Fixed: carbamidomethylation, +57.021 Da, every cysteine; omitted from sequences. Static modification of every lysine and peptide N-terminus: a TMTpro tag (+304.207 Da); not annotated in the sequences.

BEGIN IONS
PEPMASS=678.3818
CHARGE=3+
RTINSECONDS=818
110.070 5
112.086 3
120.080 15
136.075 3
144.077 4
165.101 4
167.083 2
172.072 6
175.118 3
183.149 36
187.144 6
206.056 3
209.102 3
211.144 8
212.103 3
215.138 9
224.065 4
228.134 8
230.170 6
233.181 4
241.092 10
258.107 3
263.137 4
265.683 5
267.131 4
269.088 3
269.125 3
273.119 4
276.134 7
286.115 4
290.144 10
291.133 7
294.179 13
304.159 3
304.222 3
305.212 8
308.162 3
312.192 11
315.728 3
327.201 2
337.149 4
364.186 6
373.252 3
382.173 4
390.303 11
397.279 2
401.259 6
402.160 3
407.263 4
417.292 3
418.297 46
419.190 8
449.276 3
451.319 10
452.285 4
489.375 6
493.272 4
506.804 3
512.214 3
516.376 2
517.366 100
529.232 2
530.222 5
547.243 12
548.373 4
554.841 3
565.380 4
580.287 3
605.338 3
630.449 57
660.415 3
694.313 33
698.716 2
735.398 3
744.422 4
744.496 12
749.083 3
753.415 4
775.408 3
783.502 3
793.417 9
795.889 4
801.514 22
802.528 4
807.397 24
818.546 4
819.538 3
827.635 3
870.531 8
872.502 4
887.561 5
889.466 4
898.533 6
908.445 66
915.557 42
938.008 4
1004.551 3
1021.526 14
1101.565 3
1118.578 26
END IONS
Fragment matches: 290.144 y2 +RD; 419.190 y3 +E; 547.243 y4 +Q; 694.313 y5 +F; 807.397 y6 +I; 908.445 y7 +T; 1021.526 y8 +I; 1118.578 y9 +P; 418.297 b1 +L; 517.366 b2 +V; 630.449 b3 +I; 744.496 b4 +N; 801.514 b5 +G; 915.557 b6 +N; 273.119 y2-NH3; 402.160 y3-NH3; 529.232 y4-H2O; 530.222 y4-NH3; 1101.565 y9-NH3; 783.502 b5-H2O; 898.533 b6-NH3; 390.303 a1; 489.375 a2; 887.561 a6; 144.077 int NG-CO; 172.072 int NG; 183.149 int PI-CO; 187.144 int IT-CO; 211.144 int PI; 212.103 int NP; 215.138 int IT; 228.134 int IN; 258.107 int QE; 269.125 int GNP; 276.134 int FQ; 286.115 int NGN; 294.179 int PIT-H2O; 312.192 int PIT; 327.201 int VIN; 112.086 imm R-NH3; 120.080 imm F; 305.212 intact tag
Leading candidate: LVINGNPITIFQERD
ID confidence: very strong, 99%
Other possibilities: none
Elemental formula: C85[13C]7H150N22[15N]2O27
Mass error: -2.1 ppm
Share of listed intensity explained: 74%
Bond coverage: 13 of 14
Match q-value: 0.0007
Source protein: Glyceraldehyde-3-phosphate dehydrogenase (GAPDH, P04406)
Position in protein: 67-81
Protein's organism: Homo sapiens
Termini: one end was not made by the enzyme

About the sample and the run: Sample: Homo sapiens. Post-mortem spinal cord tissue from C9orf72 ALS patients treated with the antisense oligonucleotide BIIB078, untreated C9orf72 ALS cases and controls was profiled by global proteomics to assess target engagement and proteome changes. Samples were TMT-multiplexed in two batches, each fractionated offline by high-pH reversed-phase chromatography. Sample details: run type: fraction series; material: spinal cord tissue; extract: high-pH reversed-phase peptide fraction; fraction: 28. Protease: trypsin. The fragmentation method was HCD, and the measurements were made on Orbitrap Astral.